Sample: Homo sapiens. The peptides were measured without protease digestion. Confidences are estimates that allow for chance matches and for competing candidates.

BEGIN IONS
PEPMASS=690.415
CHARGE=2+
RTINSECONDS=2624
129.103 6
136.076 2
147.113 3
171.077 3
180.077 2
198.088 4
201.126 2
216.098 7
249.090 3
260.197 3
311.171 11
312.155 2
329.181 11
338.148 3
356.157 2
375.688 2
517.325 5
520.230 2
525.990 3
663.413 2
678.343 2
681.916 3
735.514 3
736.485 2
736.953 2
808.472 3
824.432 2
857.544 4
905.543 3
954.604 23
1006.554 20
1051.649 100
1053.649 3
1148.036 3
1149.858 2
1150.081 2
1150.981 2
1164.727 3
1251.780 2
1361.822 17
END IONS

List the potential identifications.
QSLPPGLAVKELK
Estimated confidence: 99%

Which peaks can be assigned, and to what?
y1 +K = 147.113; y2 +L = 260.197; y8 = 857.544; y9 +P = 954.604; y10 +P = 1051.649; y11 +L = 1164.727; y12 +S = 1251.780; b2 +QS = 216.098; b3 +L = 329.181; y1-H2O = 129.103; b2-H2O = 198.088; b3-H2O = 311.171; b3-NH3 = 312.155

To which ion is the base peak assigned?
The peak at m/z 1051.649 belongs to y10, i.e. the last 10 residues (PPGLAVKELK), charge 1+.

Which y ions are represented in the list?
y1, y2, y8, y9, y10, y11 and y12.

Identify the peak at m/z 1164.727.
The peak at m/z 1164.727 belongs to y11, i.e. the last 11 residues (LPPGLAVKELK), charge 1+.